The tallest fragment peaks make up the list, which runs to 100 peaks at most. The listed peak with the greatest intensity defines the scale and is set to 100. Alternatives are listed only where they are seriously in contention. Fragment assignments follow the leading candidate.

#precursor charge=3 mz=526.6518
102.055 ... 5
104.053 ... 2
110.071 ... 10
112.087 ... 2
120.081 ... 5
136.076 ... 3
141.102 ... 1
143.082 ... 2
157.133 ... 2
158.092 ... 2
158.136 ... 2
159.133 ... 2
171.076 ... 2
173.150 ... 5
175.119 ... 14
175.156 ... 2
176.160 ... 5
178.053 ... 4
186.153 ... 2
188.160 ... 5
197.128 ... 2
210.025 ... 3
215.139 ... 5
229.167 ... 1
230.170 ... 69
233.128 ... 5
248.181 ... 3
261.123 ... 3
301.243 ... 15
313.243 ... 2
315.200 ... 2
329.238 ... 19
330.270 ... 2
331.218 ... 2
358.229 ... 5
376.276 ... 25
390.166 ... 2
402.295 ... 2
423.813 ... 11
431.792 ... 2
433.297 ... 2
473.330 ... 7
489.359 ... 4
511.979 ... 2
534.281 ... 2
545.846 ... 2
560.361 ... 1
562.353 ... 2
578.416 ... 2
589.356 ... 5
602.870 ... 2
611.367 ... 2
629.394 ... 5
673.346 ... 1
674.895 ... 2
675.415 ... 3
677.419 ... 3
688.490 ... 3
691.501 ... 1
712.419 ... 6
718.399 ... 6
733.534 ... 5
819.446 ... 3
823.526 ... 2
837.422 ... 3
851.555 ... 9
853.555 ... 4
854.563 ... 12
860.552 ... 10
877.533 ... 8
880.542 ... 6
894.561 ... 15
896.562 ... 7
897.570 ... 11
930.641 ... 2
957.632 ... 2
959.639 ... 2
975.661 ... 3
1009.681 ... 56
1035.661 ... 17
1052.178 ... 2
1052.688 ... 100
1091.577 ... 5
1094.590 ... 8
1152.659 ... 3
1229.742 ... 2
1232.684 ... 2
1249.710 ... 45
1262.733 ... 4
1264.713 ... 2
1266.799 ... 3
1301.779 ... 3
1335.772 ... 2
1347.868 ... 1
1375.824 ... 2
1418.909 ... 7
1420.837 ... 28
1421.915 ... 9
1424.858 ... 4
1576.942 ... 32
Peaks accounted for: imm E (102.055); imm R-NH3 (112.087); imm Y (136.076); y1-NH3 (158.092); y1 (175.119); whole tag (230.170); a1 (301.243); y3-NH3++ (315.200); b1 (329.238); b3 (589.356); y3-NH3 (629.394); b4 (718.399); b5 (819.446); y5 (860.552); y7 (1152.659); y8-NH3 (1232.684); y8 (1249.710)
Interpretation: (+229.16)-VPYETLNK(+229.16)R (prob. 98%)
Modified residues: a TMT 6/10/11-plex tag on the N-terminus and a TMT 6/10/11-plex tag on K8
Elemental formula: C66[13C]8H122N16[15N]2O19
Error: -0.4 ppm
Explained intensity: 28%
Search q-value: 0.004
Source protein: E3 ubiquitin-protein transferase MAEA (MAEA, Q7L5Y9)
Position in protein: 24-32
Order not shown by the fragments: L6-K8

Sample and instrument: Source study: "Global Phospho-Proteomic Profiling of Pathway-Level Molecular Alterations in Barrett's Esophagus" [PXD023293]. The sample was prepared from Homo sapiens. Sample conditions: material: esophageal biopsy; multiplexed: Barrett's esophagus, paired adjacent normal and non-Barrett's control biopsies. The digest was prepared with trypsin. The experiment used Q Exactive HF-X as its mass spectrometer. These are deconvoluted peaks, so an ion of higher charge, the precursor included, can appear at its 1+ m/z.